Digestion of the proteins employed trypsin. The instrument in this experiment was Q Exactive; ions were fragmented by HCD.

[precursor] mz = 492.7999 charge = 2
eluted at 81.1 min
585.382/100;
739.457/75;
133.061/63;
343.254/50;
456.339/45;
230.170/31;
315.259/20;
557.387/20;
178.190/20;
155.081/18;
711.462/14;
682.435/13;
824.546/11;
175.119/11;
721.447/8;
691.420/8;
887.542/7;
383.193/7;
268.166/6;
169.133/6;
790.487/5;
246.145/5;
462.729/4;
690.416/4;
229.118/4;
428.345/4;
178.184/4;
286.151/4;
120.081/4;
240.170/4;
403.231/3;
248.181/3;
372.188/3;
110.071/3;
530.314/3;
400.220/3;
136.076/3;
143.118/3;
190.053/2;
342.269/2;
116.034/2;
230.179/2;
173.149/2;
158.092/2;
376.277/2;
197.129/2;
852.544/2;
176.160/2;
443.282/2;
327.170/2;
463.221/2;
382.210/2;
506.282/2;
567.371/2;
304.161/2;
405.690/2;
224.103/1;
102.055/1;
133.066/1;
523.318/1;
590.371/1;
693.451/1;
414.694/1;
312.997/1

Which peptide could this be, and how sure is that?
[+229.1629]-ILEPGLN, probable, 90% / [+229.1629]-LLEPGLN, unlikely, 5%

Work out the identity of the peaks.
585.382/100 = b3;
739.457/75 = b5;
133.061/63 = y1;
343.254/50 = b1;
456.339/45 = b2;
230.170/31 = tag ion;
315.259/20 = a1;
557.387/20 = a3;
178.190/20 = ?;
155.081/18 = PG internal;
711.462/14 = a5;
682.435/13 = b4;
824.546/11 = a6;
175.119/11 = ?;
721.447/8 = b5-H2O;
691.420/8 = ?;
887.542/7 = ?;
383.193/7 = y4-NH3;
268.166/6 = PGL internal;
169.133/6 = ?;
790.487/5 = ?;
246.145/5 = y2;
462.729/4 = ?;
690.416/4 = ?;
229.118/4 = y2-NH3;
428.345/4 = a2;
178.184/4 = ?;
286.151/4 = ?;
120.081/4 = ?;
240.170/4 = ?;
403.231/3 = ?;
248.181/3 = ?;
372.188/3 = ?;
110.071/3 = ?;
530.314/3 = ?;
400.220/3 = y4;
136.076/3 = ?;
143.118/3 = ?;
190.053/2 = ?;
342.269/2 = ?;
116.034/2 = y1-NH3;
230.179/2 = ?;
173.149/2 = ?;
158.092/2 = ?;
376.277/2 = ?;
197.129/2 = ?;
852.544/2 = b6;
176.160/2 = ?;
443.282/2 = ?;
327.170/2 = ?;
463.221/2 = ?;
382.210/2 = y4-H2O;
506.282/2 = ?;
567.371/2 = b3-H2O;
304.161/2 = ?;
405.690/2 = ?;
224.103/1 = ?;
102.055/1 = imm(E);
133.066/1 = ?;
523.318/1 = ?;
590.371/1 = ?;
693.451/1 = ?;
414.694/1 = ?;
312.997/1 = ?